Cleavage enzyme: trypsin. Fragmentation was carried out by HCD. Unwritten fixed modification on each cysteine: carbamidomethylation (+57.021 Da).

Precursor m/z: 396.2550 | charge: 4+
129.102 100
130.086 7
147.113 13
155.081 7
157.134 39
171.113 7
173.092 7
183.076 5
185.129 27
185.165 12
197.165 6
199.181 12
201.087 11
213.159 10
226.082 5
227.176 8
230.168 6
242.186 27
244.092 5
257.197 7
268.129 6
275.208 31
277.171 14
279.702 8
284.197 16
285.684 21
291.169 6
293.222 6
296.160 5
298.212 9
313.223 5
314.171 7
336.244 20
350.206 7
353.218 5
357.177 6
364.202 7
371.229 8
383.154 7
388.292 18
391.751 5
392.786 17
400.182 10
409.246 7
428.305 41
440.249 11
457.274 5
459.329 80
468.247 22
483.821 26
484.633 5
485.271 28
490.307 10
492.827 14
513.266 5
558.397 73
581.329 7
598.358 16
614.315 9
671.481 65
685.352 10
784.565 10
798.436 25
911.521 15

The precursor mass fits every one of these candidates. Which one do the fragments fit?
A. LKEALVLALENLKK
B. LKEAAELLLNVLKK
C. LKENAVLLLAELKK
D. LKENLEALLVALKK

Chosen: D (LKENLEALLVALKK).

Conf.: very high
Peak labels: 147.113: y1 +K | 275.208: y2 +K | 388.292: y3 +L | 459.329: y4 +A | 230.168: y4++ | 558.397: y5 +V | 279.702: y5++ | 671.481: y6 +L | 336.244: y6++ | 784.565: y7 +L | 392.786: y7++ | 428.305: y8++ +A | 492.827: y9++ +E | 490.307: y13+++ | 242.186: b2 +LK | 371.229: b3 +E | 485.271: b4 +N | 598.358: b5 +L | 364.202: b6++ +E | 798.436: b7 +A | 911.521: b8 +L | 129.102: y1-H2O | 130.086: y1-NH3 | 257.197: y2-H2O | 483.821: y9-H2O++ | 353.218: b3-H2O | 468.247: b4-NH3 | 581.329: b5-NH3 | 291.169: b5-NH3++ | 457.274: a4 | 391.751: precursor-H2O++++ | 157.134: int(AL-CO) | 171.113: int(VA) | 173.092: int(EA-CO) | 183.076: int(EA-H2O) | 185.129: int(AL) | 185.165: int(LV-CO) | 199.181: int(LL-CO) | 201.087: int(EA) | 213.159: int(LV) | 226.082: int(EN-H2O) | 227.176: int(LL) | 244.092: int(EN) | 284.197: int(LVA) | 296.160: int(LEA-H2O) | 298.212: int(ALL) | 313.223: int(ALK) | 314.171: int(LEA) | 357.177: int(ENL)